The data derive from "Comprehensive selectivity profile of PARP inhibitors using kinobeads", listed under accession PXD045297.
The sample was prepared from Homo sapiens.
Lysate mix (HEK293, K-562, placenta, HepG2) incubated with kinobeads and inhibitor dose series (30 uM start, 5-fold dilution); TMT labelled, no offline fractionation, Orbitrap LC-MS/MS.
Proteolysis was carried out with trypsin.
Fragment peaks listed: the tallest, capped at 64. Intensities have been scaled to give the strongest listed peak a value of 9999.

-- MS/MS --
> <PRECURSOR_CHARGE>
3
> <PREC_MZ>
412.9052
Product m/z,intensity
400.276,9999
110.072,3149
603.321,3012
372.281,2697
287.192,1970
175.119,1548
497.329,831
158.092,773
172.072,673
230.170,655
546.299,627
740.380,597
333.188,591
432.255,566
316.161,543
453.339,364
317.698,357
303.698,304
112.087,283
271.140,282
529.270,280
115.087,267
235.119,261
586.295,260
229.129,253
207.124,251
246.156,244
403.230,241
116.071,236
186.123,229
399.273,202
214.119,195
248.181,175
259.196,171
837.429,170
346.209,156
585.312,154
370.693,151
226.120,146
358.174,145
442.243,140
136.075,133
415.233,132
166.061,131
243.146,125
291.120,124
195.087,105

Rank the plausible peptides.
[+229.1629]-GLPHGNVSAR (99%)

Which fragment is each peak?
400.28 = b2; 110.07 = immonium H; 603.32 = y6; 372.28 = a2; 287.19 = b1; 175.12 = y1; 497.33 = b3; 158.09 = y1-NH3; 172.07 = int(GN); 230.17 = tag ion; 546.30 = y5; 740.38 = y7; 333.19 = y3; 432.26 = y4; 316.16 = y3-NH3; 317.70 = b4++; 112.09 = immonium R-NH3; 271.14 = int(GNV); 529.27 = y5-NH3; 235.12 = int(PH); 586.30 = y6-NH3; 229.13 = y2-NH3; 207.12 = int(PH-CO); 246.16 = y2; 403.23 = b6++; 186.12 = int(NV-CO); 214.12 = int(NV); 259.20 = a1; 837.43 = y8; 346.21 = b5++; 585.31 = y6-H2O; 370.69 = y7++; 358.17 = int(GNVS); 415.23 = y4-NH3; 195.09 = int(HG)

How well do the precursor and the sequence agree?
The computed m/z is 412.9052; the error is therefore 0.0 ppm.

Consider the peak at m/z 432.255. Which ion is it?
Ion: y4. m/z: 432.255. Corresponds to the last 4 residues (VSAR), charge 1+.

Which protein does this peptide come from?
Tyrosine-protein kinase JAK3 (JAK3, P52333), residues 642 to 651.